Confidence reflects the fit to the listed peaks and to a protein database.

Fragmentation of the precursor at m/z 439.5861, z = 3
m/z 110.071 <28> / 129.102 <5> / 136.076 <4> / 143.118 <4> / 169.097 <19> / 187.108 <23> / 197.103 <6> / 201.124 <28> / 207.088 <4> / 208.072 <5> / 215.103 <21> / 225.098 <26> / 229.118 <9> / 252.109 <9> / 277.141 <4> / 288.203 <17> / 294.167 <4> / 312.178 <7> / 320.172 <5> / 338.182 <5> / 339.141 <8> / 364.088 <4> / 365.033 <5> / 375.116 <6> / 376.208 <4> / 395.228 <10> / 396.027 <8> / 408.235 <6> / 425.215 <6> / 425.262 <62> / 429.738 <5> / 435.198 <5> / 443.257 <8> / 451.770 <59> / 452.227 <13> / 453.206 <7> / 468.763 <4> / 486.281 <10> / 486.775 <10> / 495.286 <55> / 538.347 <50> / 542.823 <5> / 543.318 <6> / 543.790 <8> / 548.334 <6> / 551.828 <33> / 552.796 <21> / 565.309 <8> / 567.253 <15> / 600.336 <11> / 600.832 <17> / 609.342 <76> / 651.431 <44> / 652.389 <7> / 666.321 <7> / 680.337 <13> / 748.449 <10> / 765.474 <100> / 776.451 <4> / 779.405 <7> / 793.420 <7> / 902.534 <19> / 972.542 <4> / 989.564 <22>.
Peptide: VDLSHNLIHRL
Est. probability: 0.99
Other contenders: none
Formula: C58H97N19O16
Theoretical neutral mass: 1315.7361 Da
Matched intensity: 81%
Cleavages seen: 9 of 10
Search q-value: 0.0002
Taxon: Homo sapiens
Observed mass: 1315.736 Da
Ions assigned:
110.07 → Imm-H
187.11 → a2
197.10 → int SH-CO
201.12 → int LS
207.09 → int SH-H2O
215.10 → b2
225.10 → int SH
229.12 → int DL
252.11 → int HN
288.20 → y2
294.17 → int HR
320.17 → int LSH-H2O
338.18 → int LSH
339.14 → int SHN
408.24 → y3-NH3
425.26 → y3
443.26 → y7-NH3++
451.77 → y7++
452.23 → int LSHN
453.21 → int DLSH
486.28 → y8-H2O++
486.78 → y8-NH3++
495.29 → y8++
538.35 → y4
542.82 → y9-H2O++
543.32 → y9-NH3++
551.83 → y9++
600.34 → y10-H2O++
600.83 → y10-NH3++
609.34 → y10++
651.43 → y5
666.32 → b6
748.45 → y6-NH3
765.47 → y6
779.41 → b7
902.53 → y7
972.54 → y8-NH3
989.56 → y8

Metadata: Derived from Homo sapiens. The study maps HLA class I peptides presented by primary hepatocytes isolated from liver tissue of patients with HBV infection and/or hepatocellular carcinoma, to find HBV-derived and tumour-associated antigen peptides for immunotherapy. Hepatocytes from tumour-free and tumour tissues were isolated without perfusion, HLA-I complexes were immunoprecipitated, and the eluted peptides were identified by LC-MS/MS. Recorded for this sample: extract: HLA-I bound peptides (immunoprecipitation). No protease was used to prepare these peptides. Mass spectrometer: Orbitrap Fusion Lumos. Fragmentation method: HCD.